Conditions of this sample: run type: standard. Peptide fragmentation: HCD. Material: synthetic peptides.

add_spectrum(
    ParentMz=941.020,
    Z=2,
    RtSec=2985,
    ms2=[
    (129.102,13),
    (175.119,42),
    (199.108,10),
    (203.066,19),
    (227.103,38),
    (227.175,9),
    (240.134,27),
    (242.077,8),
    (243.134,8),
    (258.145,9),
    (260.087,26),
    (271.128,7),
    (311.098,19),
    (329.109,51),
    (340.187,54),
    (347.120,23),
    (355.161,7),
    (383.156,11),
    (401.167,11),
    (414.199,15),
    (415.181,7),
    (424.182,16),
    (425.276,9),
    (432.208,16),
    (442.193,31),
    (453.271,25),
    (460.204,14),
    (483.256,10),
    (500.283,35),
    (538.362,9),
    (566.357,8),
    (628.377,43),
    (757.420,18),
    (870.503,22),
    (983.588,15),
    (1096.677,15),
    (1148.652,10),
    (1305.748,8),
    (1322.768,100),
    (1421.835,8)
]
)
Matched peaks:
| m/z | ion |
|---|---|
| 1322.768 | y11 |
| 340.187 | internal-PEL |
| 329.109 | b4-H2O |
| 628.377 | y5 |
| 175.119 | y1 |
| 227.103 | internal-PE |
| 500.283 | y4 |
| 442.193 | b5-H2O |
| 240.134 | internal-EK-H2O |
| 260.087 | b3 |
| 453.271 | internal-PELL |
| 347.120 | b4 |
| 870.503 | y7 |
| 203.066 | b2 |
| 757.420 | y6 |
| 432.208 | a5 |
| 1096.677 | y9 |
| 983.588 | y8 |
| 460.204 | b5 |
| 483.256 | y4-NH3 |
| 199.108 | internal-PE-CO |
| 258.145 | internal-EK |
| 227.175 | internal-LL |
| 566.357 | internal-PELLL |
| 242.077 | b3-H2O |
| 1421.835 | y12 |
| 243.134 | internal-EL |
| 1305.748 | y11-NH3 |
Peptide call: SDGSLVPELLLEKPLDR, very strong
Bonds covered: 12 of 16